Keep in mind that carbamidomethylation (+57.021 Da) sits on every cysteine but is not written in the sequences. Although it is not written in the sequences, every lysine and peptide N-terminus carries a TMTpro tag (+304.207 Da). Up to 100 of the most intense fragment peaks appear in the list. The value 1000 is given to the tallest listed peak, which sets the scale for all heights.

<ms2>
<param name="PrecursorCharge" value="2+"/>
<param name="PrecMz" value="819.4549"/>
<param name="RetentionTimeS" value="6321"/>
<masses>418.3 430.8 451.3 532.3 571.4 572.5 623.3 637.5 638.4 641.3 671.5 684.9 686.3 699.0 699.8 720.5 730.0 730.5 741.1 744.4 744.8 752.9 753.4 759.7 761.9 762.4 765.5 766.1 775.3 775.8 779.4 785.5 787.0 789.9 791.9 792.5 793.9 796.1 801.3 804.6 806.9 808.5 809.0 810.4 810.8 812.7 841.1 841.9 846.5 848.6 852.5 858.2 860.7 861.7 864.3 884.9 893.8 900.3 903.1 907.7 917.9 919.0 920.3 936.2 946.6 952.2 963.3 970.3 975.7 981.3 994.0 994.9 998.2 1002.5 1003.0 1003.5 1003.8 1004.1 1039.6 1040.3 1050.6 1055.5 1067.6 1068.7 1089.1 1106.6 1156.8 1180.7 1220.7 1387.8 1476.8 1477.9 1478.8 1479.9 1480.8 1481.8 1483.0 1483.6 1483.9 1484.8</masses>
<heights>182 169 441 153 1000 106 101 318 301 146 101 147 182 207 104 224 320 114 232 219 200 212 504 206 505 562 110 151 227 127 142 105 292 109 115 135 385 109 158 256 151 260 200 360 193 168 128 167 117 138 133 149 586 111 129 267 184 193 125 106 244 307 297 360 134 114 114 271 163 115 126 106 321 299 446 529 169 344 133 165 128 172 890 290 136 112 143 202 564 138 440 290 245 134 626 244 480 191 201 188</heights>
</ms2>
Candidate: LNMGMTDLLGLR - secure
Mods: only the fixed ones
Error: -0.8 ppm
Share of listed intensity explained: 18%
Bond coverage: 6 of 11
Stretches of unproven order: M5-D7, L9-R12
Fragment annotation: 418.3 [b1], 532.3 [b2], 571.4 [y5], 572.5 [y5 13C], 720.5 [b4], 810.4 [precursor-H2O 2+], 975.7 [y9], 1050.6 [b7-NH3], 1067.6 [b7], 1068.7 [b7 13C], 1106.6 [y10], 1180.7 [b8], 1220.7 [y11]

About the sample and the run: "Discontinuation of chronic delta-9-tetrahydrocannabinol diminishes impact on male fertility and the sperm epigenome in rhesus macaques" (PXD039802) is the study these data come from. Organism: Macaca mulatta. Conditions of this sample: run type: fraction series; material: seminal fluid; mixed conditions: pre-THC, moderate THC, heavy THC and post-discontinuation samples plus pooled reference. Digestion enzyme: trypsin. Analysis was carried out on Orbitrap Fusion. Fragments were measured at unit resolution, so match them within 0.5 m/z.